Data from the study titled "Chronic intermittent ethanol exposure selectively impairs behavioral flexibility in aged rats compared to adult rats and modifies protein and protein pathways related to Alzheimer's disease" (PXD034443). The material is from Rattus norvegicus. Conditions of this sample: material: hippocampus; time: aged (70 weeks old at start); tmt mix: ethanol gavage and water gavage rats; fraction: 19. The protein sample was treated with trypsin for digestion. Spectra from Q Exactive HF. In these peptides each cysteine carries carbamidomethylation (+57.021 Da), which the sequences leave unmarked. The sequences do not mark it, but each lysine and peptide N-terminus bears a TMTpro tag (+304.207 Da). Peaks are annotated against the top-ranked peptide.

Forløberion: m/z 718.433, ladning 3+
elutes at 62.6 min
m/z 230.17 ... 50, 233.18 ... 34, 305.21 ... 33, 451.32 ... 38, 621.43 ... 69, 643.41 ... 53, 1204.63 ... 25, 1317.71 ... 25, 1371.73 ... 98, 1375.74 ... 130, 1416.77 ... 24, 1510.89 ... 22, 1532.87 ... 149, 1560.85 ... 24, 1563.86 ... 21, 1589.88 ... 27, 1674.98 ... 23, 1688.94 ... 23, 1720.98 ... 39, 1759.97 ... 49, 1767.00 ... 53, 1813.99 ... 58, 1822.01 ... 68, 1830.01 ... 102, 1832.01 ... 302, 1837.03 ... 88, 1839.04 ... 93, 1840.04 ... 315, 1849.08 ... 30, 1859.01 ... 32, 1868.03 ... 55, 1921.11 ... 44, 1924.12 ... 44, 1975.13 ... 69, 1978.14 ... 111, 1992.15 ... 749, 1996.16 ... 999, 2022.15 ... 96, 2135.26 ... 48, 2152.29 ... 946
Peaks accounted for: 451.32 is y1; 621.43 is y3; 1204.63 is y8; 1317.71 is y9; 1416.77 is y10; 1532.87 is b8; 1589.88 is b9; 305.21 is tag ion
Proposed peptide: KVINAFNDGLK + a sodium ion in place of a proton (+21.982 Da) (site open)
Probability: 40%
Not ruled out: -
Measured neutral mass: 2152.277 Da